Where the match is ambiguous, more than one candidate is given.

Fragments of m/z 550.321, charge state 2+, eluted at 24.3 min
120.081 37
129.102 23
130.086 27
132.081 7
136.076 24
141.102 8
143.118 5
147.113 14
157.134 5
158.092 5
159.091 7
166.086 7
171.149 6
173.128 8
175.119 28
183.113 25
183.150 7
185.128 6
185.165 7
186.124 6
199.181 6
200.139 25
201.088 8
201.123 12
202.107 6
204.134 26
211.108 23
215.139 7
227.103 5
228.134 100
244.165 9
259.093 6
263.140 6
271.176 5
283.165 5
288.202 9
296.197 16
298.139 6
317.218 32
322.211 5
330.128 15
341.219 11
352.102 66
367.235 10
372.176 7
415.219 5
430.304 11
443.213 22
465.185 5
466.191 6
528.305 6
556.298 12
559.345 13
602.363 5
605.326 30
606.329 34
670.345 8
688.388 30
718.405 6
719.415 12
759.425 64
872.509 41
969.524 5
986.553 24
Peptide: INIAEEILGK
Est. probability: 99%
Close rivals: none
Chemical formula: C49H86N12O16 | Monoisotopic mass: 1098.6285 Da | Order not shown by the fragments: none
Fragment assignments:
ion	m/z
y1-18	129.102
y1-17	130.086
y1	147.113
IA-28 internal	157.134
IA internal	185.128
y2-18	186.124
a2	200.139
AE internal	201.088
y2	204.134
b2-17	211.108
b2	228.134
EE internal	259.093
y3	317.218
AEE internal	330.128
b3	341.219
EEI internal	372.176
y4	430.304
IAEE internal	443.213
y5	559.345
b6	670.345
y6	688.388
y7	759.425
y8	872.509
y9-17	969.524
y9	986.553

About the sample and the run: Proteolysis: trypsin. Acquired on Q Exactive HF with HCD.